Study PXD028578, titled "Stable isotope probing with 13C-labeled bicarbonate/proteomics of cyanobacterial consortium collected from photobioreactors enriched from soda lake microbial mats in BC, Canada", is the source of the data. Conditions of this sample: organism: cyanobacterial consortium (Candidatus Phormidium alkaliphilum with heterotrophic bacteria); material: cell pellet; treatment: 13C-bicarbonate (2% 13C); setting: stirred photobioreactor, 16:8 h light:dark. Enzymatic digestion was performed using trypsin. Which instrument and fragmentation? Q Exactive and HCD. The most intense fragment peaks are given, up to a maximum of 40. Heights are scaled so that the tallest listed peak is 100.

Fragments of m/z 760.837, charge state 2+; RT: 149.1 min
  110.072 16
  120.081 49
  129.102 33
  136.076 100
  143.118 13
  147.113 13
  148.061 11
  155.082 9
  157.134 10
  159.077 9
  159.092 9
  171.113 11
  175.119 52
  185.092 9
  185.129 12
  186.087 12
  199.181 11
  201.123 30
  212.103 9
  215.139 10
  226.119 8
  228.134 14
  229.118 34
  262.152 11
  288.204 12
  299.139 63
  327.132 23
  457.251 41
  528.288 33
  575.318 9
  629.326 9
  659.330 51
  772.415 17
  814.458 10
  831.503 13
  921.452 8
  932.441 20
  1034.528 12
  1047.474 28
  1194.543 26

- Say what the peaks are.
  imm F 120.081, imm Y 136.076, y1 175.119, int. NA 186.087, int. PN 212.103, a2 299.139, b2 327.132, y4 457.251, y5 528.288, y6 659.330, y7 772.415, y8 932.441, y9 1047.474, y10 1194.543

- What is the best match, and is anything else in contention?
  YYFDC[Carbamidomethyl]LMAPNAR (99%)

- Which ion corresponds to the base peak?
  You are looking at imm Y at m/z 136.076, which corresponds to the immonium ion of tyrosine.

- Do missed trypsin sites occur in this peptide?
  None.

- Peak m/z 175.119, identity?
  m/z 175.119: y1, the last residue (R), charge 1+.

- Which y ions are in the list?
  y1, y4, y5, y6, y7, y8, y9 and y10.